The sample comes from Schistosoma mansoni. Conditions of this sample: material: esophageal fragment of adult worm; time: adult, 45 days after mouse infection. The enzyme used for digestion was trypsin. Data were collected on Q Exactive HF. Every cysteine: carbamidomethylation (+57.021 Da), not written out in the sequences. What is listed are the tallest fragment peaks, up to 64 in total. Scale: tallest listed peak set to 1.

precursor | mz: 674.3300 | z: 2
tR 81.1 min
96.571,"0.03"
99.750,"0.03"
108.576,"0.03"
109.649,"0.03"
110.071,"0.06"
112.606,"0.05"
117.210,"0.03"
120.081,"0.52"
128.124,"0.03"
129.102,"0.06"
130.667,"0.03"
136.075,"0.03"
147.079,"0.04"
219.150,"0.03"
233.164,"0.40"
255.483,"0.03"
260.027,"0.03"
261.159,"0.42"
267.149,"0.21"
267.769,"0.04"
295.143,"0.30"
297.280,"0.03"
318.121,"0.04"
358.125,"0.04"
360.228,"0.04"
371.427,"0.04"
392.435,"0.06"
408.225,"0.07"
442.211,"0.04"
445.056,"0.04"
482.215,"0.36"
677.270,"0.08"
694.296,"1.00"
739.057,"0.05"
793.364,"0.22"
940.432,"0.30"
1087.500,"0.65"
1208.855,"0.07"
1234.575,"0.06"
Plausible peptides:
* IFFFVPDFCR: 99%
Mods: only the fixed ones; Calculated mass: 1346.6482 Da; Mass error: -2.0 ppm; Measured neutral mass: 1346.645 Da
Assignments: 482.215 [y3] | 694.296 [y5] | 793.364 [y6] | 940.432 [y7] | 1087.500 [y8] | 1234.575 [y9] | 261.159 [b2] | 408.225 [b3] | 318.121 [y2-NH3] | 677.270 [y5-NH3] | 233.164 [a2] | 267.149 [int FF-CO] | 295.143 [int FF] | 442.211 [int FFF] | 120.081 [immonium F]